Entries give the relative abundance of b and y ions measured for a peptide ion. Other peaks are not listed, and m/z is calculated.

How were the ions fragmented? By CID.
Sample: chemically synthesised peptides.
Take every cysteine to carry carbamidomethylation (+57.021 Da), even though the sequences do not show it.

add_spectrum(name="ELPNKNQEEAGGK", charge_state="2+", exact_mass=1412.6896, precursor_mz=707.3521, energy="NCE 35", MZ=[586.289, 642.831, 832.380, 1171.570, 332.193, 340.187, 960.474, 461.235, 537.762, 590.278, 261.156, 1074.517, 1082.511, 718.337, 480.741, 953.469, 1153.548, 634.299, 1267.591, 243.134, 454.230, 824.426, 582.325, 1210.570, 696.367, 204.134, 605.789, 477.238], y=[100.0, 21.3, 11.4, 5.3, 4.3, 3.6, 3.0, 3.0, 2.4, 1.9, 1.8, 1.7, 1.4, 1.4, 1.1, 1.1, 1.0, 1.0, 0.8, 0.7, 0.6, 0.6, 0.6, 0.4, 0.3, 0.3, 0.1, 0.1], label=["y11++", "y12++", "y8", "y11", "y4", "b3", "y9", "y5", "y10++", "y6", "y3", "y10", "b9", "y7", "y9++", "b8", "b10", "b12++", "b12", "b2", "b4", "b7", "b5", "b11", "b6", "y2", "b11++", "b8++"])

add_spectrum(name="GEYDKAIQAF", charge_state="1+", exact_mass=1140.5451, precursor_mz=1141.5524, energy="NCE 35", MZ=[976.473, 777.378, 905.436, 664.294, 593.257, 955.488, 792.425, 677.398, 465.162, 478.266, 549.303, 350.135, 365.182, 1084.531], y=[100.0, 96.5, 56.2, 48.4, 17.0, 15.0, 11.9, 10.0, 8.7, 5.2, 1.7, 1.5, 0.3, 0.2], label=["b9", "b7", "b8", "b6", "b5", "y8", "y7", "y6", "b4", "y4", "y5", "b3", "y3", "y9"])

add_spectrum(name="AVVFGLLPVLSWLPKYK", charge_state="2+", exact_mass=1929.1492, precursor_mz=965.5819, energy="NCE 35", MZ=[1230.724, 1343.809, 535.324, 700.439, 921.519, 587.355, 830.995, 880.529, 834.487, 1513.914, 672.408, 1395.840, 1034.603, 474.271, 648.408, 1456.893, 757.461, 1282.756, 896.560, 615.866, 930.063, 1660.983, 797.492, 1096.677, 1133.672, 1009.644, 310.176, 417.250, 892.529, 1784.051, 438.271, 567.340, 1760.051, 1620.988, 1492.893], y=[100.0, 20.8, 15.0, 14.8, 13.0, 12.4, 11.3, 9.2, 8.4, 7.4, 5.1, 4.9, 4.5, 3.9, 3.7, 3.3, 2.9, 2.7, 2.5, 2.4, 2.2, 2.1, 2.0, 2.0, 1.9, 1.6, 1.5, 1.3, 1.0, 1.0, 0.9, 0.5, 0.5, 0.2, 0.1], label=["y10", "y11", "y4", "b7", "y7", "b6", "y14++", "y15++", "y6", "y13", "y11++", "b13", "y8", "b5", "y5", "y12", "y13++", "b12", "b9", "y10++", "y16++", "y14", "b8", "b11", "y9", "b10", "y2", "b4", "b16++", "b16", "y3", "y9++", "y15", "b15", "b14"])

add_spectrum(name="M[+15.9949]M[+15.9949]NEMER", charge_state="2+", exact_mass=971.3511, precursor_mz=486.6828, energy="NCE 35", MZ=[678.288, 409.121, 435.202, 175.119, 304.162, 798.247, 564.245, 295.078, 825.323, 413.165, 538.164, 282.626, 669.204], y=[100.0, 92.7, 71.0, 60.2, 54.7, 47.2, 31.8, 30.4, 29.3, 22.0, 15.0, 12.9, 8.0], label=["y5", "b3", "y3", "y1", "y2", "b6", "y4", "b2", "y6", "y6++", "b4", "y4++", "b5"])

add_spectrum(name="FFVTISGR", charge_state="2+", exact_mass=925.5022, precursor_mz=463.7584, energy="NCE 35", MZ=[632.373, 533.304, 295.144, 267.156, 394.213, 319.172, 432.257, 495.260, 608.344, 232.140, 779.441, 695.376, 316.690, 390.224, 175.119, 752.398], y=[100.0, 61.8, 59.5, 48.5, 24.3, 21.9, 16.8, 7.5, 6.3, 5.4, 2.6, 2.6, 2.4, 1.1, 0.6, 0.2], label=["y6", "y5", "b2", "y5++", "b3", "y3", "y4", "b4", "b5", "y2", "y7", "b6", "y6++", "y7++", "y1", "b7"])

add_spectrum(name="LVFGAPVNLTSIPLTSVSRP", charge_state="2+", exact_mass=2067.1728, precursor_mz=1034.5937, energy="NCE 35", MZ=[856.489, 1580.901, 1212.699, 1157.652, 969.573, 1056.605, 978.052, 1384.779, 911.535, 790.954, 488.287, 1012.583, 1270.737, 545.304, 646.352, 684.408, 1099.615, 798.451, 742.428, 854.983, 826.473, 1709.984, 458.272, 759.436, 359.204, 1523.883, 585.340, 1422.836, 1708.959, 1483.848, 360.228, 417.250, 1651.938, 1610.915, 635.872, 579.330, 1309.751, 1797.016, 1856.028], y=[100.0, 24.0, 21.8, 17.6, 12.8, 11.8, 9.8, 7.7, 7.6, 6.5, 5.6, 5.2, 5.1, 4.9, 4.5, 2.9, 2.7, 2.6, 2.2, 2.1, 1.9, 1.9, 1.7, 1.6, 1.6, 1.4, 1.3, 1.1, 1.0, 1.0, 0.6, 0.6, 0.6, 0.5, 0.4, 0.4, 0.4, 0.3, 0.2], label=["y8", "y15", "b12", "y11", "y9", "y10", "y19++", "y13", "b9", "y15++", "b5", "b10", "y12", "y5", "y6", "b7", "b11", "b8", "y14++", "y17++", "y16++", "b17", "y4", "y7", "y3", "b15", "b6", "b14", "y17", "y14", "b3", "b4", "y16", "b16", "y12++", "y11++", "b13", "b18", "y18"])